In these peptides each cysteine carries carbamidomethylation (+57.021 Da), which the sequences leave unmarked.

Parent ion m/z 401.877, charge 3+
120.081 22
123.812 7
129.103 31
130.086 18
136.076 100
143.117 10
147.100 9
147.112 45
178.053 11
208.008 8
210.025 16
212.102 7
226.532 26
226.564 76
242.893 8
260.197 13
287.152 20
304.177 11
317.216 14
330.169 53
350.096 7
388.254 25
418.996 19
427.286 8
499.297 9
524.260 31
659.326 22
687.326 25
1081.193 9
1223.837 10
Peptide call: FRYGYEAGIK (very high)
Molecular formula: C57H82N14O15
Matched intensity: 56%
Protein's organism: Fervidobacterium changbaicum
Annotation:
147.112  y1 +K
260.197  y2 +I
317.216  y3 +G
388.254  y4 +A
304.177  b2 +FR
524.260  b4 +YG
687.326  b5 +Y
129.103  y1-H2O
130.086  y1-NH3
287.152  b2-NH3
659.326  a5
120.081  imm(F)
136.076  imm(Y)

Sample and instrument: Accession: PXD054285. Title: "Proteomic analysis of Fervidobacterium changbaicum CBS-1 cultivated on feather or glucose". Sample organism: Fervidobacterium changbaicum. Recorded for this sample: strain: CBS-1; genome: CP026721. Proteolysis: trypsin. Note that the instrument was Orbitrap Exploris 480.